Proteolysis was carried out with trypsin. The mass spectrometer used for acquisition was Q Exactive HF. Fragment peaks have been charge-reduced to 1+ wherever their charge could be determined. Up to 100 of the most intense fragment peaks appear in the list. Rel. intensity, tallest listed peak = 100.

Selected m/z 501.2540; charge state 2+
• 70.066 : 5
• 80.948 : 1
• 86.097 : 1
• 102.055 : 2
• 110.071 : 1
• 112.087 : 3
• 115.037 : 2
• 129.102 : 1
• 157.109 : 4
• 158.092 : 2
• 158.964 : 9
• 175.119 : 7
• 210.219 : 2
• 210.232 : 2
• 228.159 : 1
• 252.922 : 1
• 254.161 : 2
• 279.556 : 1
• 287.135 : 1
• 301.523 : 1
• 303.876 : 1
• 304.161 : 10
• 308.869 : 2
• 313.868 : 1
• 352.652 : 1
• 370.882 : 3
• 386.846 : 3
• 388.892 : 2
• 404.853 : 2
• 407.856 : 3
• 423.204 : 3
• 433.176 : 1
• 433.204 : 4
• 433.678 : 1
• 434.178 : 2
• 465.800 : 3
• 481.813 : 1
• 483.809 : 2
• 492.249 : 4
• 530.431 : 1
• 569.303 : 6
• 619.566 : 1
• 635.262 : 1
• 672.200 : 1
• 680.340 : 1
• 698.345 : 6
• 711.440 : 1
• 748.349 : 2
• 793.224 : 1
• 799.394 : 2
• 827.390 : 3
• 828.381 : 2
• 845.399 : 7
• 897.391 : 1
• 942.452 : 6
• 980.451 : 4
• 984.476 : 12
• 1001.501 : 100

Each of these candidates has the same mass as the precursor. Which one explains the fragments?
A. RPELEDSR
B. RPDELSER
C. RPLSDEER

Best fit: C

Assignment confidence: confident
Assignments: imm. P 70.066 | imm. L/I 86.097 | imm. E 102.055 | imm. R-NH3 112.087 | y1-H2O 157.109 | y1-NH3 158.092 | y1 175.119 | b2 254.161 | y2-NH3 287.135 | y2 304.161 | y7++ 423.204 | y3 433.204 | precursor-H2O++ 492.249 | b5 569.303 | y5 635.262 | b6-H2O 680.340 | b6 698.345 | y6 748.349 | a7 799.394 | b7 827.390 | y7-NH3 828.381 | y7 845.399 | precursor 1001.501